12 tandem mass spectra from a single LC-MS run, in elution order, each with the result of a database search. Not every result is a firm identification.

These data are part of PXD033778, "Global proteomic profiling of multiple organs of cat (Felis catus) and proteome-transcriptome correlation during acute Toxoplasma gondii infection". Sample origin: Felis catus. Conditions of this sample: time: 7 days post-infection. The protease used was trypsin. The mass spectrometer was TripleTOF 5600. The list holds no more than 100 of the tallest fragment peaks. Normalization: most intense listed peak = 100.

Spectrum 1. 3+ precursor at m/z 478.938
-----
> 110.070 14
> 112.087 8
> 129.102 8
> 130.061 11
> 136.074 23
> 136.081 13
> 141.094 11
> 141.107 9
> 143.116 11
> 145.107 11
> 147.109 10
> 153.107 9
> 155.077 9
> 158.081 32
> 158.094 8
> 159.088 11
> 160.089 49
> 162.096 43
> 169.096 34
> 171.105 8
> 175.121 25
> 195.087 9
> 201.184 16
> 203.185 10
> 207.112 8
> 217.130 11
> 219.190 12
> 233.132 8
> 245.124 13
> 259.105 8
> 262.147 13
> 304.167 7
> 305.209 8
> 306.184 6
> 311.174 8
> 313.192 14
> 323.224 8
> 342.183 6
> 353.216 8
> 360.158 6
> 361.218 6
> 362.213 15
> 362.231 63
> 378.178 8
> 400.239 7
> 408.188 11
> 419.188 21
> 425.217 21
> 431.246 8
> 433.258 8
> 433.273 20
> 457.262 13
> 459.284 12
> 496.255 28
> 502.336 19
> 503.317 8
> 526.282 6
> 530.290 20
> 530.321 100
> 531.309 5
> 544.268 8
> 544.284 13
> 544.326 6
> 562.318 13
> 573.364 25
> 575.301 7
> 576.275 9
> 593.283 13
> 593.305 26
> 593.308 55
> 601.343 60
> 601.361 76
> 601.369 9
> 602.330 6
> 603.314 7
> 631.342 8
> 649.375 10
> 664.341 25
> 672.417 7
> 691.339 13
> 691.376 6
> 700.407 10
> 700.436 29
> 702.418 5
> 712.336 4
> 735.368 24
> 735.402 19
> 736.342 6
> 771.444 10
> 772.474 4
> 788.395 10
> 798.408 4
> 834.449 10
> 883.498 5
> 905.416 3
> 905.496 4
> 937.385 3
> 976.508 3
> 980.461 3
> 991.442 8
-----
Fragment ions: no ion series assigned
Candidates: no confident match
Precursor neutral mass: 1433.792 Da

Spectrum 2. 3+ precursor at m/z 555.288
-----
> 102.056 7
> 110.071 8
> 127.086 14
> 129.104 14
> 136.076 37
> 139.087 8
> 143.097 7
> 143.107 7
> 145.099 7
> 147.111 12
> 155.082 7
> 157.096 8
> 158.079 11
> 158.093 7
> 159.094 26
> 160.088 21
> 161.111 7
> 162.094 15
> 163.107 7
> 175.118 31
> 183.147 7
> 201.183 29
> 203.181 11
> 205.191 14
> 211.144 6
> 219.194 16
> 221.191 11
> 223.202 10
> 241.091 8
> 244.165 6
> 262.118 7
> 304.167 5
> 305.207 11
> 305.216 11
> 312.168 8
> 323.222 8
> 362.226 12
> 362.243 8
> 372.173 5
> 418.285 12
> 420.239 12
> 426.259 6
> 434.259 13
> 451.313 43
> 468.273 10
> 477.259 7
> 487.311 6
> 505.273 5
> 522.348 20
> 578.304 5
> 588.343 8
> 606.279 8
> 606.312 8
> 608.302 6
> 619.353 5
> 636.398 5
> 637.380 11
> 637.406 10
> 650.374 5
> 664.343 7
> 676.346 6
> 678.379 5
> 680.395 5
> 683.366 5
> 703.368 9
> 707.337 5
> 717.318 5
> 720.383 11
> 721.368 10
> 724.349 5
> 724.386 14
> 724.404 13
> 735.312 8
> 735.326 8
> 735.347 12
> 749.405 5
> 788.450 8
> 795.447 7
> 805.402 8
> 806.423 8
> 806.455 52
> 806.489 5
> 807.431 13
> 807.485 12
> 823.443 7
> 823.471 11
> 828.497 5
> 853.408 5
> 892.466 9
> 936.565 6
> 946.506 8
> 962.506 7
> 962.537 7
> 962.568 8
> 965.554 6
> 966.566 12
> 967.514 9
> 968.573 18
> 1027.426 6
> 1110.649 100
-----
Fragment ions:
102.056	imm E
136.076	imm Y
159.094	imm W
420.239	b1
451.313	y1
477.259	b2
578.304	a3
606.312	b3
637.406	y2
735.347	b4
749.405	y3-NH3
Candidates:
1) [+304.2054]-DGEEYEWK[+304.2054] - low, 60%
Precursor neutral mass: 1662.842 Da

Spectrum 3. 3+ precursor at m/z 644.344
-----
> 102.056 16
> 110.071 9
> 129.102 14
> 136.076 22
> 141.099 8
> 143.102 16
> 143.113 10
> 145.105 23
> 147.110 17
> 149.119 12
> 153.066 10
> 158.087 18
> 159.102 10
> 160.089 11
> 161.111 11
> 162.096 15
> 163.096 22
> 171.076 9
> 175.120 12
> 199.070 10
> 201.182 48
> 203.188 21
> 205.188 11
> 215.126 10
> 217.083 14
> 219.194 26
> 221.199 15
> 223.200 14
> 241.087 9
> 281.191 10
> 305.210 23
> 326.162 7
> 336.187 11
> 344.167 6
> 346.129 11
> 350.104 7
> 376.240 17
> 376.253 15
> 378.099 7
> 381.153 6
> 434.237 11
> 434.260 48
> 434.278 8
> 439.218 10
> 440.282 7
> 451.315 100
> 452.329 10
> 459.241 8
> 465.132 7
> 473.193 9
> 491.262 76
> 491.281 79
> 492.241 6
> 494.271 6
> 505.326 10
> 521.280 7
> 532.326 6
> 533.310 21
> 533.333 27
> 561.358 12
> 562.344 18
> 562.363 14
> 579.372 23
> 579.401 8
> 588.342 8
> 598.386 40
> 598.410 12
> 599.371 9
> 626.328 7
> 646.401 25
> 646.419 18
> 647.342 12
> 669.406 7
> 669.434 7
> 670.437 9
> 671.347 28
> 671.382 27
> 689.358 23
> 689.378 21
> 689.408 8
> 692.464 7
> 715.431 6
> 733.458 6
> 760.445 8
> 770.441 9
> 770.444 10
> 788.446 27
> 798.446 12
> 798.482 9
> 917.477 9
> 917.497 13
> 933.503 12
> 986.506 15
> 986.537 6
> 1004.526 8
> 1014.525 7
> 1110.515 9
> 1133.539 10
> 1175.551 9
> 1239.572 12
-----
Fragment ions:
102.056	imm E
346.129	ESE internal
376.253	b1
451.315	y1
491.281	b2
588.342	b3
598.386	y2
669.434	y3
671.382	b4-H2O
689.378	b4
770.441	b5-H2O
788.446	b5
798.482	y4
917.497	b6
986.506	b7-H2O
1004.526	b7
1014.525	y6
Candidates:
1) [+304.2054]-ADPTVESEEAFK[+304.2054] - very high, 99%
Theoretical neutral mass: 1930.0145 Da | Precursor neutral mass: 1930.010 Da | Residues the ladder does not order: none

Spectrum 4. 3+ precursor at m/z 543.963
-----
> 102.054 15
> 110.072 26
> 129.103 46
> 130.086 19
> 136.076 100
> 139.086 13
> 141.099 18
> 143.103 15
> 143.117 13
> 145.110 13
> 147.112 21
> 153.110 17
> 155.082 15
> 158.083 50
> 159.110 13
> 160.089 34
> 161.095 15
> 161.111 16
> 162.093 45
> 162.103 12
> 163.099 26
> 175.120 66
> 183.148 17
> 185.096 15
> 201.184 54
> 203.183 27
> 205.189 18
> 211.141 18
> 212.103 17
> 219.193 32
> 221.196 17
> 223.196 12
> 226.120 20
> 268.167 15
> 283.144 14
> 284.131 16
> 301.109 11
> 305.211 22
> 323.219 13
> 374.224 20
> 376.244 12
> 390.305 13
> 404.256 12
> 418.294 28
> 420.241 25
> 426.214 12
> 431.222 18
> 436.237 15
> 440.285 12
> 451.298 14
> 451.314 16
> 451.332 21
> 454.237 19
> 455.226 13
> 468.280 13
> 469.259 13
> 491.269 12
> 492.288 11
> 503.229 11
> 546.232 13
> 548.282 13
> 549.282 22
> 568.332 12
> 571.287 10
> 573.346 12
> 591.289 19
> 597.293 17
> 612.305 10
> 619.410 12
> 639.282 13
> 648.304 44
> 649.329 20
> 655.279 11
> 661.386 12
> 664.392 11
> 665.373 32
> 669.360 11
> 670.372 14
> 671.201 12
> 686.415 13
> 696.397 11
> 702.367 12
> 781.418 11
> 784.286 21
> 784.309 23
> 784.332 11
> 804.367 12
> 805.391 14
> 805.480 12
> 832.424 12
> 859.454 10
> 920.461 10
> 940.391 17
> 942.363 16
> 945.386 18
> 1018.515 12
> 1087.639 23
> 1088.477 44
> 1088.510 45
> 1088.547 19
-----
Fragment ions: no ion series assigned
Candidates: none found
Precursor neutral mass: 1628.867 Da

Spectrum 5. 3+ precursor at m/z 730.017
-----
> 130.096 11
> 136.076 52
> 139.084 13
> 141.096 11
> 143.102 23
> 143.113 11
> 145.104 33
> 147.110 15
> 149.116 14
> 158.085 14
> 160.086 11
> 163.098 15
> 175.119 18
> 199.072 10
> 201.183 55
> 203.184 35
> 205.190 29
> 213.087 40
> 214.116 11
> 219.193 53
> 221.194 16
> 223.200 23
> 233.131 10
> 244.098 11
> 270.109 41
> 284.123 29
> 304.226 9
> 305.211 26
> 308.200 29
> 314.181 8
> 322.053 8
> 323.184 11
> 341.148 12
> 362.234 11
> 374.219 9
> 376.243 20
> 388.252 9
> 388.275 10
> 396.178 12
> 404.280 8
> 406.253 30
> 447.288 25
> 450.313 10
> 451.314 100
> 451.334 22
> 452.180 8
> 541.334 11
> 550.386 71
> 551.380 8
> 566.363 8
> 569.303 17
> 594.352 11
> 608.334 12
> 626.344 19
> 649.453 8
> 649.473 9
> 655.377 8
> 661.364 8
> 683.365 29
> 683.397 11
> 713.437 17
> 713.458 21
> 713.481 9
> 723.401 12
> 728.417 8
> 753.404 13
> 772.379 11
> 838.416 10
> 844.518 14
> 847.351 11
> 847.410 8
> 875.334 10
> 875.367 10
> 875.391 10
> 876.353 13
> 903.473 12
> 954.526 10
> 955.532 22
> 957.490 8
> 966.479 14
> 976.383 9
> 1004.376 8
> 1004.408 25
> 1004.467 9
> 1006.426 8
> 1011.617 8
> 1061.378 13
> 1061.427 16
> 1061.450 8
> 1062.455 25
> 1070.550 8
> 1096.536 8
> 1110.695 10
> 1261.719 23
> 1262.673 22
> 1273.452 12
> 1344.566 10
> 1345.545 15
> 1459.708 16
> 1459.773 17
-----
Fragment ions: no ion series assigned
Candidates: not identified
Precursor neutral mass: 2187.029 Da

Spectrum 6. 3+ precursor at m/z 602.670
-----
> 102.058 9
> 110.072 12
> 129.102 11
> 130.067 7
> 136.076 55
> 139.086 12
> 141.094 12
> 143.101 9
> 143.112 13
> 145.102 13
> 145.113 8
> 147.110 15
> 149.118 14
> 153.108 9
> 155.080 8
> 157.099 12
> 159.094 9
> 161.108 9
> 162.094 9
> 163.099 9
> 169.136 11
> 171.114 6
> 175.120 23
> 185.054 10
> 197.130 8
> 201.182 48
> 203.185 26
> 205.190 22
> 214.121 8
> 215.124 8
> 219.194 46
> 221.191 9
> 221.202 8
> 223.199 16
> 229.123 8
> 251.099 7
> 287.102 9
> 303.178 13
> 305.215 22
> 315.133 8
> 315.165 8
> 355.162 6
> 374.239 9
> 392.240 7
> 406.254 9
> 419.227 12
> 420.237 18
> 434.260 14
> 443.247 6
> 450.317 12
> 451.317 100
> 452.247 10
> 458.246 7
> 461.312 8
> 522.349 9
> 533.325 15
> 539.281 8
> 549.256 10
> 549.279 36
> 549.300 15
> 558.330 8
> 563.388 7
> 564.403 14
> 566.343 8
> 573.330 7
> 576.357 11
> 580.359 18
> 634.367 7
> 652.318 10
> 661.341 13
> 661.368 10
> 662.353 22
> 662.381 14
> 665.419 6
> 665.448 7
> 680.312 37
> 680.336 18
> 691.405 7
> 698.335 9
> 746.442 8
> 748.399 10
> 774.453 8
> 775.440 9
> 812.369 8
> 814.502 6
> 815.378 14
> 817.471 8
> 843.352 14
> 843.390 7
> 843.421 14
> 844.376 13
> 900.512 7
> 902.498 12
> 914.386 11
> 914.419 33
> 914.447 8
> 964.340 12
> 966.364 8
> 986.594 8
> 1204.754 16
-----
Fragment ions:
110.072	imm H
159.094	imm W
392.240	a1
420.237	b1
443.247	y4-NH3++
451.317	y1
533.325	b2
634.367	a3
662.353	b3
774.453	y3
775.440	b4
902.498	y4
Candidates:
1) [+304.2054]-DLEIEQWHK[+304.2054] - high, 85%
Theoretical neutral mass: 1804.9933 Da | Precursor neutral mass: 1804.988 Da | Residues the ladder does not order: W7-H8

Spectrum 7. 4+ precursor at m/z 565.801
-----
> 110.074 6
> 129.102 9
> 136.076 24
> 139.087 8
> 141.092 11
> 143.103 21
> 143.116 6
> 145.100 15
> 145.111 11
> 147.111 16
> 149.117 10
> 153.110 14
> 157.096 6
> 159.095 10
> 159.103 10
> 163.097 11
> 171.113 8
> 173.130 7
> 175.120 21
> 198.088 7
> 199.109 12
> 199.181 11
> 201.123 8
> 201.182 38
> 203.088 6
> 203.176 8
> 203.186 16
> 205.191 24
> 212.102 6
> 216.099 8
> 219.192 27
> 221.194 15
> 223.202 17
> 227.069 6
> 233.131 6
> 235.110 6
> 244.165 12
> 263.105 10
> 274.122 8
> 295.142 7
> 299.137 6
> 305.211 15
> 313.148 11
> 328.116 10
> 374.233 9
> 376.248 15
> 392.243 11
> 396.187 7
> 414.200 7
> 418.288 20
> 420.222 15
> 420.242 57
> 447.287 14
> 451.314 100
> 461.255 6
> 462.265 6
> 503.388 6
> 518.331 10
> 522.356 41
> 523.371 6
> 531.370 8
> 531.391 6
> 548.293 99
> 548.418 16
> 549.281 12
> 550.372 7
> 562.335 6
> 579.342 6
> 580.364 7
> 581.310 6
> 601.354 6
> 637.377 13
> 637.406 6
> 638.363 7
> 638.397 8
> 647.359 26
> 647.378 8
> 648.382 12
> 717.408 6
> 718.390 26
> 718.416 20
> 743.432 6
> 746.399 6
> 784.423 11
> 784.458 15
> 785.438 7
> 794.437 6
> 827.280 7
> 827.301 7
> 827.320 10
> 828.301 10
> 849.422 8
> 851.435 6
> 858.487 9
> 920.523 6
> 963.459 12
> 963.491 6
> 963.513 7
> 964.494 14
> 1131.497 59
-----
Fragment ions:
159.095	imm W
305.211	tag ion
392.243	a1
420.242	b1
451.314	y1
522.356	y2
548.293	b2
637.377	y3
784.458	y4
Candidates:
1) [+304.2054]-DQGRC[+57.0215]RAWAAFDAK[+304.2054] - low, 60%
Precursor neutral mass: 2259.175 Da

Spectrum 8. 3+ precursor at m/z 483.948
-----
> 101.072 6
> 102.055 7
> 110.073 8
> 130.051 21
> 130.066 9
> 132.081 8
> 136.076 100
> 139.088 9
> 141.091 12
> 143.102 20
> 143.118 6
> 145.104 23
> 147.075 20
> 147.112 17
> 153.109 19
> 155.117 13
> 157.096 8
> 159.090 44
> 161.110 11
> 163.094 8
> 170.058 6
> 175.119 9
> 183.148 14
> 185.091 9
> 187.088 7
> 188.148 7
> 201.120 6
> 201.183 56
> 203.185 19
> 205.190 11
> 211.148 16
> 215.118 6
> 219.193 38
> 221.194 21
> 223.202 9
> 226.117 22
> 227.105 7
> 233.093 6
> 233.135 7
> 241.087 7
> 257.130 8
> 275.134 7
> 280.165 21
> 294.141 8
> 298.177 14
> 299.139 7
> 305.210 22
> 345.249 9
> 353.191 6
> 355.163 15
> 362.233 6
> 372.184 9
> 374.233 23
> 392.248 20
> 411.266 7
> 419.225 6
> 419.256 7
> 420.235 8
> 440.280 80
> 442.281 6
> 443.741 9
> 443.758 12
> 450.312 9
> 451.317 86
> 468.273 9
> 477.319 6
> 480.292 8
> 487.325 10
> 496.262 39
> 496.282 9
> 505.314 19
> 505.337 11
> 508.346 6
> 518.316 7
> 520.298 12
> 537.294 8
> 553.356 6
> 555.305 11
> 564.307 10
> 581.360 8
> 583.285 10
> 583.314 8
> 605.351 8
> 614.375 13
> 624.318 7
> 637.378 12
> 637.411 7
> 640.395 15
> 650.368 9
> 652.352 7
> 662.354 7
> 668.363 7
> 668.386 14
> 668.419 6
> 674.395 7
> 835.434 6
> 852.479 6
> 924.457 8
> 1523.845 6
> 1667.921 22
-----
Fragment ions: no ion series assigned
Candidates: no confident match
Precursor neutral mass: 1448.822 Da

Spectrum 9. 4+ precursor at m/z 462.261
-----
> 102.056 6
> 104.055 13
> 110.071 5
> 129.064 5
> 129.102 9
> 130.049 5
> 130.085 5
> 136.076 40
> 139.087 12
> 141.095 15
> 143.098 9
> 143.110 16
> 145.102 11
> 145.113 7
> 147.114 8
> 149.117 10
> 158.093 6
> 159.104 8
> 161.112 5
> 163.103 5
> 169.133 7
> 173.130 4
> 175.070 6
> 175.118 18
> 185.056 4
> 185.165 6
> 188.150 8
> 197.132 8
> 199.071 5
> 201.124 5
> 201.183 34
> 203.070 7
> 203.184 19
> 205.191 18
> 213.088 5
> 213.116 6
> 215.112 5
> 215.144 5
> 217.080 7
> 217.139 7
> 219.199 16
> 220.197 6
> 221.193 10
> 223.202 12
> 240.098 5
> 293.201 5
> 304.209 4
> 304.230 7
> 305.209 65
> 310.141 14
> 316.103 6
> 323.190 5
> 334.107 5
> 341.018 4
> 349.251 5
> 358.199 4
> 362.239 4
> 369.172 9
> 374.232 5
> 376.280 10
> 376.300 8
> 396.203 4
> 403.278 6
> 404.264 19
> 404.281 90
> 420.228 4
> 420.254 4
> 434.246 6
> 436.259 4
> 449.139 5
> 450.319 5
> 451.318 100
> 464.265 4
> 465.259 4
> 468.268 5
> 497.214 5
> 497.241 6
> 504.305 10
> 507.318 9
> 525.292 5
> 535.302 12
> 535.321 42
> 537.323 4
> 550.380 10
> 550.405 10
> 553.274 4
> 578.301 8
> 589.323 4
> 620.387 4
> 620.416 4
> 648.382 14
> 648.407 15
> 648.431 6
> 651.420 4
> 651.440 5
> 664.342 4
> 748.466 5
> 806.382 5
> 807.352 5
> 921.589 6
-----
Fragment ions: no ion series assigned
Candidates: no peptide assigned
Precursor neutral mass: 1845.015 Da

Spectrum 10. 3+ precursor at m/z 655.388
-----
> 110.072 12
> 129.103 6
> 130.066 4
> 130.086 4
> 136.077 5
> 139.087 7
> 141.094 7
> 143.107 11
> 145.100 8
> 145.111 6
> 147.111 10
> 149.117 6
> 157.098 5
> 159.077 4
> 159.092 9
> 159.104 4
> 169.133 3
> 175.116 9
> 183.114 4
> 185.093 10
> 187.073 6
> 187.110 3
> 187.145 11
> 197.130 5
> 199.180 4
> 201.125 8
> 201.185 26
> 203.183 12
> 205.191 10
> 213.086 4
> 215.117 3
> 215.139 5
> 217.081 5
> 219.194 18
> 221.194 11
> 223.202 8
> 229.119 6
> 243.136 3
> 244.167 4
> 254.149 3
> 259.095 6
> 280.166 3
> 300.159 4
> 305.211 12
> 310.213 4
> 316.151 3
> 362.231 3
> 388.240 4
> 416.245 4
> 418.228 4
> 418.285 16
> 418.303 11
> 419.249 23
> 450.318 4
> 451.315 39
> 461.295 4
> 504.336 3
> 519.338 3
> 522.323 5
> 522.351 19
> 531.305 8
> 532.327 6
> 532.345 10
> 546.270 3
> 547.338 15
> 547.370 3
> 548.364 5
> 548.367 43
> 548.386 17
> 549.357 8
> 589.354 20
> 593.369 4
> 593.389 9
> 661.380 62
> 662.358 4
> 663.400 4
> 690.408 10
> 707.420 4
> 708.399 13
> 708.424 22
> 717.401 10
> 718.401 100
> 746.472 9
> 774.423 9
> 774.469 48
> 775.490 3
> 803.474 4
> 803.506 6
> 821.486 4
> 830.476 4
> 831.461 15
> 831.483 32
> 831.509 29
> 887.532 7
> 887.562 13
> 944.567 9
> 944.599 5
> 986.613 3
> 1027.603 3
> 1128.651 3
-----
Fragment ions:
305.211	tag ion
316.151	VTD internal
418.303	b1
451.315	y1
519.338	a2
547.338	b2
548.367	y2
661.380	b3
663.400	y3
746.472	a4
774.469	b4
887.562	b5
986.613	b6
Candidates:
1) [+304.2054]-LENIIVTDVDPK[+304.2054] - high, 95%
Theoretical neutral mass: 1963.1451 Da | Precursor neutral mass: 1963.142 Da | Residues the ladder does not order: T7-V9

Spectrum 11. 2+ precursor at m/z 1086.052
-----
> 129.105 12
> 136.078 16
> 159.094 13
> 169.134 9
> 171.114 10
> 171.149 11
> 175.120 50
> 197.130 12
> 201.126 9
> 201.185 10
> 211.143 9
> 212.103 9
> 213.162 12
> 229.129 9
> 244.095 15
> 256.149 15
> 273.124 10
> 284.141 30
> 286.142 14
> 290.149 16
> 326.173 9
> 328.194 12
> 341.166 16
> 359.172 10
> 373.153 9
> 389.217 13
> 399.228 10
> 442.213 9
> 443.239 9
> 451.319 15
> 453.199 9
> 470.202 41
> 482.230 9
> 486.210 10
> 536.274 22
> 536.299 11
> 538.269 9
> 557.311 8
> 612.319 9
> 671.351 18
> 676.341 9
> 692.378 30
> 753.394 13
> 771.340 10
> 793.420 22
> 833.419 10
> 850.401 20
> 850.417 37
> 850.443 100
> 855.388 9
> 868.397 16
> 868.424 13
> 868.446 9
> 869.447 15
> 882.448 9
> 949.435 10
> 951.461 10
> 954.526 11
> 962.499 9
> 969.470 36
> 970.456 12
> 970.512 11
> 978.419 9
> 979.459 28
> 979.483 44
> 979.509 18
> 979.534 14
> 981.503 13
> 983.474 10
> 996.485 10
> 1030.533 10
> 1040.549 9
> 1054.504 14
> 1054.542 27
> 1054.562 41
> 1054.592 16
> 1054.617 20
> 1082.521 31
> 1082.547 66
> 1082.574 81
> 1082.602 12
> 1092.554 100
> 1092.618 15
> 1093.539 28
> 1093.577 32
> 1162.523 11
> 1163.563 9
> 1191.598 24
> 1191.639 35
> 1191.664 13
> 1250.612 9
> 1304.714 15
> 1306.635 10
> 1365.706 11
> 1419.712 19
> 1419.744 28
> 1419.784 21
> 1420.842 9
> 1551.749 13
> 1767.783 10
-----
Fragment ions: no ion series assigned
Candidates: unidentified
Precursor neutral mass: 2170.089 Da

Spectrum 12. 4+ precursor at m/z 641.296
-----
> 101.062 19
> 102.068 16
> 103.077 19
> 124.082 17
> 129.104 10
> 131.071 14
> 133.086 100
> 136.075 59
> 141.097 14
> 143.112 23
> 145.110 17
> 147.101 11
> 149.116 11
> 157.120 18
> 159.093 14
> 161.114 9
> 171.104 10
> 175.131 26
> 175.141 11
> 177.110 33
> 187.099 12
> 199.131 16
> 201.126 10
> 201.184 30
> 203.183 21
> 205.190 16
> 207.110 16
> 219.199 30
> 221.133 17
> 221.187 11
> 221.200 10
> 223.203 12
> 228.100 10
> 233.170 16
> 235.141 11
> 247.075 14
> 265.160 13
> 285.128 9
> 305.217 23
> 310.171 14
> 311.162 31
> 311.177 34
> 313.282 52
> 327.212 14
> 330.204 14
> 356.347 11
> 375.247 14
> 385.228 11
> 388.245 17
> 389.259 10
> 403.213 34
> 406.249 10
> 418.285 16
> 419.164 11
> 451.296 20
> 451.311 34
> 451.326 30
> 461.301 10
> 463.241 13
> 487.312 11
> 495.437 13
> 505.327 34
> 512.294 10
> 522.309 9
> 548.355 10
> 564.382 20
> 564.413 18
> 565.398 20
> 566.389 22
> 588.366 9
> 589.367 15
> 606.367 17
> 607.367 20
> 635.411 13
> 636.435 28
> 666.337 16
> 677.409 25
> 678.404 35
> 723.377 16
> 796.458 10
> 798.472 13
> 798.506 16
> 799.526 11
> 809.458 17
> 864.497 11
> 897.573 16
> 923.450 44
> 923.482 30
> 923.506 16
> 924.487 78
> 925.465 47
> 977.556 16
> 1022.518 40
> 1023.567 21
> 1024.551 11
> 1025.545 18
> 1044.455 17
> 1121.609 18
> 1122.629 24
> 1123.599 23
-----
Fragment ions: no ion series assigned
Candidates: unassigned
Precursor neutral mass: 2561.155 Da